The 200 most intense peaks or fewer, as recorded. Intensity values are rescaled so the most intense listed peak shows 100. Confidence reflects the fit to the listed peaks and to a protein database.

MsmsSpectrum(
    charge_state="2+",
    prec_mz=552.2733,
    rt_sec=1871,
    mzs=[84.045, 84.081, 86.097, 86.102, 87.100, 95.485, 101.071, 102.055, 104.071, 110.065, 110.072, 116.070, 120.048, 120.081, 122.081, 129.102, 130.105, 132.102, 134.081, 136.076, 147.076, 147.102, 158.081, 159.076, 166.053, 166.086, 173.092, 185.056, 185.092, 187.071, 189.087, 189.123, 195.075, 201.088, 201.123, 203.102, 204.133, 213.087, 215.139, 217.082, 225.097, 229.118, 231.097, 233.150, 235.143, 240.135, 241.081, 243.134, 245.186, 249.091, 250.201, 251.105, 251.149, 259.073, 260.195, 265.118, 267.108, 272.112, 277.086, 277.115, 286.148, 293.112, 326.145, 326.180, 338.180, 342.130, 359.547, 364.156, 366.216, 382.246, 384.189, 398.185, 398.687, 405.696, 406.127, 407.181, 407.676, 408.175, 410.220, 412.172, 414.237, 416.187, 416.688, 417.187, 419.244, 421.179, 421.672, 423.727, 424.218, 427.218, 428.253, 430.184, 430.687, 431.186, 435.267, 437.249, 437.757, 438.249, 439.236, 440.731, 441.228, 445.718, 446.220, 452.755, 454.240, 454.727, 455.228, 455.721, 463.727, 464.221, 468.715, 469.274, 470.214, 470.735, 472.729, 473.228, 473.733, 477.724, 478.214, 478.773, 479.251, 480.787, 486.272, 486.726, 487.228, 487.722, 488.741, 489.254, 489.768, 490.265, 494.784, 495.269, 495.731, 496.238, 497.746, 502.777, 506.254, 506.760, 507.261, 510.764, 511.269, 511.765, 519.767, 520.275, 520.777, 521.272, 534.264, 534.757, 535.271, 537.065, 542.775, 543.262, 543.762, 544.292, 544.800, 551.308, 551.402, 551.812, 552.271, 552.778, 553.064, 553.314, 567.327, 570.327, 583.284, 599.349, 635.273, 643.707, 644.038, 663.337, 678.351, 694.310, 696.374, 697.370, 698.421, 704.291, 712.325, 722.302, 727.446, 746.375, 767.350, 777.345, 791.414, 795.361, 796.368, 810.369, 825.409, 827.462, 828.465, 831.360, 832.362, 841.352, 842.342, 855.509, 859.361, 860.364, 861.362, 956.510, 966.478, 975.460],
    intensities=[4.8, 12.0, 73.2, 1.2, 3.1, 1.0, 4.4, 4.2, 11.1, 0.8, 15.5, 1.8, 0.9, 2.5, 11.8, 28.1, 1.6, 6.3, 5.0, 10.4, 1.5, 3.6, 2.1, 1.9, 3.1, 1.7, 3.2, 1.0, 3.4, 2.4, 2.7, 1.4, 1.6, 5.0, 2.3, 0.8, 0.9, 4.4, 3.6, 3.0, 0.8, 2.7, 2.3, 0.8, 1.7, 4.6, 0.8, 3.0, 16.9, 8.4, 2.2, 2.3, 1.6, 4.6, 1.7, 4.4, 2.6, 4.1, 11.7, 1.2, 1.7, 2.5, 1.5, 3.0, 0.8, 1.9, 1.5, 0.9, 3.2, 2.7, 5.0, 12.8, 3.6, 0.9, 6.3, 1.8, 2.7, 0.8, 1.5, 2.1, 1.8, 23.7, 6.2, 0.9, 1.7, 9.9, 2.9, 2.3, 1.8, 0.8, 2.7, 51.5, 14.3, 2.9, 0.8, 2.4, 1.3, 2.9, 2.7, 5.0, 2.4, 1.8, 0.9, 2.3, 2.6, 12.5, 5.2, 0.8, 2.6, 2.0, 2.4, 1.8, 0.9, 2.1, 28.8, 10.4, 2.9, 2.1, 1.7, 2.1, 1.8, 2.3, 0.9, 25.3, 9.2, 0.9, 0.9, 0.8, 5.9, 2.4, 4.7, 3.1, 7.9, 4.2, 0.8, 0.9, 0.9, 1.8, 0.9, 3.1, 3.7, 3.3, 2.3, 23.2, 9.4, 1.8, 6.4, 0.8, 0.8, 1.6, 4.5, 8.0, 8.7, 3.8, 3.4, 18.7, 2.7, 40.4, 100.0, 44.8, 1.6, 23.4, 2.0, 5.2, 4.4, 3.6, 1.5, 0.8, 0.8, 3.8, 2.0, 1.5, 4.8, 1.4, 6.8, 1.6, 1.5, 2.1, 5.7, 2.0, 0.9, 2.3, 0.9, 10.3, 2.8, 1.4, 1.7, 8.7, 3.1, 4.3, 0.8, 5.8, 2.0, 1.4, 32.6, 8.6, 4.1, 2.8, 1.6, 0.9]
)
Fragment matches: 132.102 y1 +L, 245.186 y2 +I, 382.246 y3 +H, 469.274 y4 +S, 235.143 y4++, 570.327 y5 +T, 698.421 y6 +K, 827.462 y7 +E, 414.237 y7++, 956.510 y8 +E, 277.086 b2 +M[+15.9949]E, 406.127 b3 +E, 635.273 b5 +KT, 722.302 b6 +S, 859.361 b7 +H, 430.184 b7++, 486.726 b8++ +I, 213.087 b2-CH4SO, 259.073 b2-H2O, 342.130 b3-CH4SO, 704.291 b6-H2O, 795.361 b7-CH4SO, 841.352 b7-H2O, 842.342 b7-NH3, 421.179 b7-H2O++, 421.672 b7-NH3++, 477.724 b8-H2O++, 478.214 b8-NH3++, 120.048 a1, 249.091 a2, 694.310 a6, 520.275 precursor-CH4SO++, 543.762 precursor-NH3++, 552.271 precursor++, 189.087 TS internal, 225.097 SH internal, 251.149 HI internal, 326.145 TSH internal, 338.180 SHI internal, 454.240 KTSH internal, 84.045 imm E-H2O, 84.081 imm K-NH3, 86.097 imm L/I, 102.055 imm E, 110.072 imm H, 87.100 imm L/I isotope, 430.687 b7++ isotope, 431.186 b7++ 2nd isotope, 487.228 b8++ isotope, 520.777 precursor-CH4SO++ isotope, 552.778 precursor++ isotope, 796.368 b7-CH4SO isotope, 828.465 y7 isotope, 860.364 b7 isotope, 861.362 b7 2nd isotope
First choice: M[+15.9949]EEKTSHIL - 0.99
PTMs: oxidation on M1 | Matched intensity: 52% | Backbone bonds with an ion: 8 of 8 | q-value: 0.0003 | Source protein: Golgin subfamily B member 1 (GOLGB1, Q14789) | Protein positions: 374-382 | Species: Homo sapiens | Neutral mass: 1102.532 Da

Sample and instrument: Sample organism: Homo sapiens. The sample: strain: HMy2.C1R transfected with HLA-B*40:02; material: B lymphoblastoid cells; extract: HLA class I-bound peptides (W6/32 immunoaffinity, acid elution). Protease: none. Acquired on Q Exactive with HCD.